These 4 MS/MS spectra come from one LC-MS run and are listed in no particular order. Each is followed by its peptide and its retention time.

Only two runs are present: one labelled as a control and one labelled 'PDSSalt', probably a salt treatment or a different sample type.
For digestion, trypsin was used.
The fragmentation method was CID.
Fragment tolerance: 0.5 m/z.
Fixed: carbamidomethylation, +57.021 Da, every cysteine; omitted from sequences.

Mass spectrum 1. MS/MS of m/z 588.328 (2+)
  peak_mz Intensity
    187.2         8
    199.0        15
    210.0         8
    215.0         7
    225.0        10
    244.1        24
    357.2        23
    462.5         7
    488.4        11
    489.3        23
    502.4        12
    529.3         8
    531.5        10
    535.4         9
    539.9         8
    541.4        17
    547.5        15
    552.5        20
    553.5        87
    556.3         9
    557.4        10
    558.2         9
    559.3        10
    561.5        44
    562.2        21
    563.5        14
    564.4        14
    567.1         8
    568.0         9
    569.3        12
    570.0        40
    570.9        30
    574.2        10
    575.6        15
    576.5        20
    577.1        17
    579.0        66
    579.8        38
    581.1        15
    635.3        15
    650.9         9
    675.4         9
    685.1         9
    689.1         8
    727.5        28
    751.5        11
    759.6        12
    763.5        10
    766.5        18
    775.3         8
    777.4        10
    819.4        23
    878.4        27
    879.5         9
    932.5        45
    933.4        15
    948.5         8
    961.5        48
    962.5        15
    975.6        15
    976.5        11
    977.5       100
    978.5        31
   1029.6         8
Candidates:
1. VVVDQFMLPK (99%)
Marked peaks:
  977.5 y8+
  579.0 parent-H2O++
  932.5 b8+
  978.5 y8+ isotope
  878.4 y7+
  244.1 y2+
  819.4 b7+
  357.2 y3+
  489.3 y8++
  541.4 b5+
  199.0 b2+
  933.4 b8+ isotope
  635.3 y5+
  488.4 y4+
  763.5 y6+
  879.5 y7+ isotope
  1029.6 b9+
RT: 57.8 min

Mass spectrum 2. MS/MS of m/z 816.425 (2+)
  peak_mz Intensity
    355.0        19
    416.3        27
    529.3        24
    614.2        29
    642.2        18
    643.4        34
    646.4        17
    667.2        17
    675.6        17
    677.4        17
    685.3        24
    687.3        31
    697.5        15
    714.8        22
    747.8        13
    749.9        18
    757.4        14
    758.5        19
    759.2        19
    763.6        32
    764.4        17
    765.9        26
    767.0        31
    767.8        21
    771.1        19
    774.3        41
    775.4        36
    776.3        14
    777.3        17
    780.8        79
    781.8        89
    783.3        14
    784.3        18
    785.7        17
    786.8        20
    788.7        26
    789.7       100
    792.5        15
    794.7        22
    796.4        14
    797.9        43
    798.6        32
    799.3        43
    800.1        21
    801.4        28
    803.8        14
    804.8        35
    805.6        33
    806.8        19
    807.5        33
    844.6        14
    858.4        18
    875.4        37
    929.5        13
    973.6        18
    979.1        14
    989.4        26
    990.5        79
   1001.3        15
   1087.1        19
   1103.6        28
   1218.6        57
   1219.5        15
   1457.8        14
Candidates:
1. VSGGIDLDTMNIIQR (99%)
Marked peaks:
  990.5 y8+
  1218.6 y10+
  774.3 y6+
  875.4 y7+
  643.4 y5+
  807.5 parent-H2O++
  767.0 y14++
  1103.6 y9+
  416.3 y3+
  989.4 b10+
  529.3 y4+ or b6+
  642.2 b7+
  858.4 b9+
  1219.5 y10+ isotope
  757.4 b8+ or y6-NH3+
  1457.8 b14+
RT: 65.7 min

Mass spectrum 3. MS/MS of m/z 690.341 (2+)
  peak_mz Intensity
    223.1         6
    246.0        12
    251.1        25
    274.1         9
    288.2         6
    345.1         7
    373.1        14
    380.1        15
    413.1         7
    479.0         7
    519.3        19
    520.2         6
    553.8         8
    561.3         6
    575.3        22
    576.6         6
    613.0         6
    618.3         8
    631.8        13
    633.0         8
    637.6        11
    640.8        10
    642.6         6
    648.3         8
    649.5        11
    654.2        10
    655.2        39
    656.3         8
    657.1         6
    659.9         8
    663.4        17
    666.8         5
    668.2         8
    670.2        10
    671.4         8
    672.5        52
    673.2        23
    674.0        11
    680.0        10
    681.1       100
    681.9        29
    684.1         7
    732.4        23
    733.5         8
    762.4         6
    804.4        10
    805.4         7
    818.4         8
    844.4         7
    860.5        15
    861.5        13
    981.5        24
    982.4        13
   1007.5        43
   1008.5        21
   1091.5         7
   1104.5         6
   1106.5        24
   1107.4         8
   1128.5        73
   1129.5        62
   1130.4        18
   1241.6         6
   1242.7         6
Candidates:
1. CIVFQNVDQTR (99%)
Marked peaks:
  681.1 parent-H2O++
  1007.5 y8+
  1106.5 y9+
  732.4 y6+
  1008.5 y8+ isotope
  519.3 y4+
  860.5 y7+
  373.1 b3+
  246.0 a2+
  274.1 b2+
  1107.4 y9+ isotope
  648.3 b5+
  553.8 y9++
  733.5 y6+ isotope
  618.3 y5+
  844.4 b7-NH3+
  345.1 a3+
  1104.5 b9+
  762.4 b6+
RT: 43.1 min

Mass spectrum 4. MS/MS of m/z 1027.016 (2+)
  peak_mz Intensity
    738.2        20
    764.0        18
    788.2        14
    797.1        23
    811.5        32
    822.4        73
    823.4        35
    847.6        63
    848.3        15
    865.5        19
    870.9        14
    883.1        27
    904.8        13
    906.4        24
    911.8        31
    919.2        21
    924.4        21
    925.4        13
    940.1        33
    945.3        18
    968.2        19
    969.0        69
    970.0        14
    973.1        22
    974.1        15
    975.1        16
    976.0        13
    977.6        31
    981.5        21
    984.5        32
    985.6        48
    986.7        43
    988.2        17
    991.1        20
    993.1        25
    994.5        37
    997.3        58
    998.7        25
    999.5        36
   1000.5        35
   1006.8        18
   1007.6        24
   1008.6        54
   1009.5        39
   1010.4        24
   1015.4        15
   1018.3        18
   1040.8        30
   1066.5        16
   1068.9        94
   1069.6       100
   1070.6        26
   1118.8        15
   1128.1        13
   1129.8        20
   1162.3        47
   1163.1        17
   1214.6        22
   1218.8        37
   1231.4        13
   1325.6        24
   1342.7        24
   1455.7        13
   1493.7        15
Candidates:
1. LEAFHIQTEPVIDYYSK (99%)
Marked peaks:
  1069.6 b9+
  822.4 b7-NH3+
  823.4 b7-NH3+ isotope
  984.5 y8+
  1070.6 b9+ isotope
  1342.7 y11+
  797.1 y13++
  1214.6 y10+
  1018.3 parent-H2O++
  1493.7 b13+
  1455.7 y12+
RT: 63.0 min